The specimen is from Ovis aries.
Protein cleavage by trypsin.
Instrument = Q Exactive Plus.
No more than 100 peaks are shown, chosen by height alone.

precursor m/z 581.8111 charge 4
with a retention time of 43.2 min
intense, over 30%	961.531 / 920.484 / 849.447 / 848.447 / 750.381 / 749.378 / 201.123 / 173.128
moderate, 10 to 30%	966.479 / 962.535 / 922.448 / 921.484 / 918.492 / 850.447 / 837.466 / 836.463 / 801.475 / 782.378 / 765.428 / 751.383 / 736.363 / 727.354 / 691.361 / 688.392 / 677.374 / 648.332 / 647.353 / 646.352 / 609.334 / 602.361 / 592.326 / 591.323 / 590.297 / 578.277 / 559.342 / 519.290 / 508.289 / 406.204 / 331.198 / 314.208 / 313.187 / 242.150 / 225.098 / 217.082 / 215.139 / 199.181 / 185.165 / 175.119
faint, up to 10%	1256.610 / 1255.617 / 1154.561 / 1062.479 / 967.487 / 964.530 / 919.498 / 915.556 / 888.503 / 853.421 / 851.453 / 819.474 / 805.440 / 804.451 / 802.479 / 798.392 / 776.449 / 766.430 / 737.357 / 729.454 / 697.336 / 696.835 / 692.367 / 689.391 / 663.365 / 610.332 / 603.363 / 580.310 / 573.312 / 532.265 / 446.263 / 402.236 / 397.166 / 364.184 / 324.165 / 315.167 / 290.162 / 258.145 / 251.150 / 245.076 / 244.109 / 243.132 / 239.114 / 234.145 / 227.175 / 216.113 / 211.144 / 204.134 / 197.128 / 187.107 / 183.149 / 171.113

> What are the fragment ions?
[(234.15, "y2 +SK"), (331.20, "y3 +P"), (402.24, "y4 +A"), (590.30, "y6 +GM"), (727.35, "y7 +H"), (364.18, "y7 2+"), (798.39, "y8 +A"), (1154.56, "y11 +NEL"), (1255.62, "y12 +T"), (696.84, "y13 2+ +H"), (225.10, "b2 +HS"), (508.29, "b5 +LGL"), (609.33, "b6 +T"), (819.47, "b8 +PI"), (313.19, "y3-H2O"), (591.32, "b6-H2O"), (592.33, "b6-H2O isotope"), (610.33, "b6 isotope"), (697.34, "y13 2+ isotope"), (1256.61, "y12 isotope")]

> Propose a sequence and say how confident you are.
HSLGLTPIIHTNELAHGMAPSK, very strong, 99%
Probable co-eluting peptide: AGIALNDNFVK, 2+, precursor 581.32. Ions: b3 242.15, y6 736.36, y7 849.45, y8 920.48